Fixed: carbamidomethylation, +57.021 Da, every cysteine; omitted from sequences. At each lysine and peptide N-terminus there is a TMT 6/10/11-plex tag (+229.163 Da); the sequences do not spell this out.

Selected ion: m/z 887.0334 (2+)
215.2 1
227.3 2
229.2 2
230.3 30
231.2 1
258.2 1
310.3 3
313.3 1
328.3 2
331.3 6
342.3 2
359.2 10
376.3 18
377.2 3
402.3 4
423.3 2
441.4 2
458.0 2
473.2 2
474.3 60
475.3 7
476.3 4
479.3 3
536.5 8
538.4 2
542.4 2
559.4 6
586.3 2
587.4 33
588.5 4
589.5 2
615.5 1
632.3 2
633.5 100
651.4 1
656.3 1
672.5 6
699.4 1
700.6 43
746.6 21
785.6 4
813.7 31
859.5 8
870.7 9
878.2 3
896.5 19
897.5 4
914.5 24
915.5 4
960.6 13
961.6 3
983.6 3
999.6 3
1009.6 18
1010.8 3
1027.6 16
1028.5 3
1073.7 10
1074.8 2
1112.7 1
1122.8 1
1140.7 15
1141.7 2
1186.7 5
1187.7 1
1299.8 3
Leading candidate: EDILLTLLPCK
Posterior probability: 0.99
Chemical formula: C75[13C]8H143N15[15N]2O22S
Calculated monoisotopic mass: 1772.0523 Da
Precursor mass error: -0.1 ppm
Intensity explained: 84%
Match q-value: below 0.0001
Protein's organism: Mus musculus
Residues whose order the peaks leave open: none
Interpreted peaks: 331.3 a1+ | 359.2 b1+ | 376.3 y1+ | 377.2 y1+ iso1 | 474.3 b2+ | 475.3 b2+ iso1 | 536.5 y2+ | 559.4 a3+ | 587.4 b3+ | 588.5 b3+ iso1 | 633.5 y3+ | 672.5 a4+ | 700.6 b4+ | 746.6 y4+ | 813.7 b5+ | 859.5 y5+ | 878.2 parent-H2O++ | 896.5 b6-H2O+ | 897.5 b6-H2O+ iso1 | 914.5 b6+ | 915.5 b6+ iso1 | 960.6 y6+ | 961.6 y6+ iso1 | 999.6 a7+ | 1009.6 b7-H2O+ | 1010.8 b7-H2O+ iso1 | 1027.6 b7+ | 1028.5 b7+ iso1 | 1073.7 y7+ | 1074.8 y7+ iso1 | 1140.7 b8+ | 1141.7 b8+ iso1 | 1186.7 y8+ | 1187.7 y8+ iso1 | 1299.8 y9+

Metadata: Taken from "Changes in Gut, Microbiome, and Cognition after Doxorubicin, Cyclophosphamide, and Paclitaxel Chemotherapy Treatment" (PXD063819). The sample derives from Mus musculus. Digested with trypsin. These spectra were measured on Orbitrap Eclipse. MS2 resolution: low (0.5 m/z tolerance).